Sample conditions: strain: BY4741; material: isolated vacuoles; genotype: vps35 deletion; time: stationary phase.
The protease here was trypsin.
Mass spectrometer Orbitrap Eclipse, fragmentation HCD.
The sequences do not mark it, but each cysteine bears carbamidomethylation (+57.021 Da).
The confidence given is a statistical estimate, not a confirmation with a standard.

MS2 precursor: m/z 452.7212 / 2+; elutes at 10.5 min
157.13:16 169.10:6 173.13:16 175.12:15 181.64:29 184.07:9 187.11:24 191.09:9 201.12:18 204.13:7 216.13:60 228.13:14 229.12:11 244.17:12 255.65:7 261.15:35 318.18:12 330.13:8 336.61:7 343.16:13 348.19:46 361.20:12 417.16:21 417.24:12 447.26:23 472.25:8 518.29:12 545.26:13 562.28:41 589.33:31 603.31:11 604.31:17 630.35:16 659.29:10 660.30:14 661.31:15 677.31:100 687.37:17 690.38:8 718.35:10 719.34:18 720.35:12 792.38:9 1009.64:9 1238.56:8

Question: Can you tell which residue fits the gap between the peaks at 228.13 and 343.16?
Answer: The step is 115.03; aspartate (D) has residue mass 115.03 and matches it.

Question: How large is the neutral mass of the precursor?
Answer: Result 903.428 Da; calc: (m/z − 1.00728) × 2.

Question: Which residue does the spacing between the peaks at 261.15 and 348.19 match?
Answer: The residue mass of serine (S) is 87.03, which matches the gap of 87.04.

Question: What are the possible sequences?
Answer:
- GGLDDVSKN: 99%

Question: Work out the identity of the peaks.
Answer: 261.15 is y2 +KN, 348.19 is y3 +S, 447.26 is y4 +V, 562.28 is y5 +D, 677.31 is y6 +D, 228.13 is b3 +GGL, 343.16 is b4 +D, 545.26 is y5-NH3, 659.29 is y6-H2O, 330.13 is int DDV, 417.16 is int DDVS

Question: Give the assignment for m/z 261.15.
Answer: For m/z 261.15, the assignment is y2: the last 2 residues (KN), charge 1+.

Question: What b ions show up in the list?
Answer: b3 and b4.

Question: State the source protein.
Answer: UPF0357 protein YCL012C (YCL012C, Q8J0M4), residues 79 to 87.